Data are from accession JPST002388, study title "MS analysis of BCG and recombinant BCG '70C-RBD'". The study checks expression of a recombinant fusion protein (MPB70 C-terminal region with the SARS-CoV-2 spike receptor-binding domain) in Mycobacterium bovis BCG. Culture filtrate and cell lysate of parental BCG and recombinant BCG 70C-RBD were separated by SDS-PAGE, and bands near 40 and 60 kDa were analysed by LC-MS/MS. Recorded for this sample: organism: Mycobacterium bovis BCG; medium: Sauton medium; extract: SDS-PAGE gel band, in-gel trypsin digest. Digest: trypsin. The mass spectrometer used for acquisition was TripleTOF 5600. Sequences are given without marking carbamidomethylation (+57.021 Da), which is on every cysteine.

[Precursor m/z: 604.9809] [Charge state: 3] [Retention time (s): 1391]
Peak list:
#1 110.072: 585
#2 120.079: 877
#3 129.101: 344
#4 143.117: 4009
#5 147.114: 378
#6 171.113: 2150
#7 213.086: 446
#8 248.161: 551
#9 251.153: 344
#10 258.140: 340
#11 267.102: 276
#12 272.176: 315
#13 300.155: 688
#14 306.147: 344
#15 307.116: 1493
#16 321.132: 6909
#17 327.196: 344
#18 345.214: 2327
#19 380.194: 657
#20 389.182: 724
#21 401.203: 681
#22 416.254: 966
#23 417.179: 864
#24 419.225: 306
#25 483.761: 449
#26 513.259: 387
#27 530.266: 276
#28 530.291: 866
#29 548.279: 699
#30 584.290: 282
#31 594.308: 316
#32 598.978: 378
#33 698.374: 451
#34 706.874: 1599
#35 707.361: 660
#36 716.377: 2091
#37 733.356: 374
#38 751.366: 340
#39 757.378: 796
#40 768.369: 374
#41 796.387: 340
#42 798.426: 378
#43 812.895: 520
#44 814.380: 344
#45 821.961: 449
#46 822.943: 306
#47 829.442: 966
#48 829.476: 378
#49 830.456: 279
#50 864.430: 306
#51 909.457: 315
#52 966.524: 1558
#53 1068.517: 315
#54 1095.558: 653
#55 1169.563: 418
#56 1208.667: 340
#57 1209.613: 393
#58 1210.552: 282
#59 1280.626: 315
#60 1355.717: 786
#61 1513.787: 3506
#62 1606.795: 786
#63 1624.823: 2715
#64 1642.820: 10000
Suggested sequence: AVETGFLEHLWNAPTK
ID confidence: 0.99
Mods: none
Precursor error: +0.1 ppm
Bonds covered: 13 of 15
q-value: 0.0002
Residues whose order the peaks leave open: A1-V2, F6-L7
Ion assignments:
Imm-H	110.072
Imm-F	120.079
y1-H2O	129.101
a2	143.117
y1	147.114
b2	171.113
y2	248.161
b3	300.155
TGF internal	306.147
y3	345.214
LEH internal	380.194
b4	401.203
y4	416.254
y8++	483.761
y5-NH3	513.259
y5	530.291
y9++	548.279
prec-H2O+++	598.978
y6-H2O	698.374
y12++	706.874
y6	716.377
y14-H2O++	812.895
y7	829.442
y8	966.524
y9	1095.558
y11	1355.717
y13	1513.787
y14-H2O	1624.823
y14	1642.820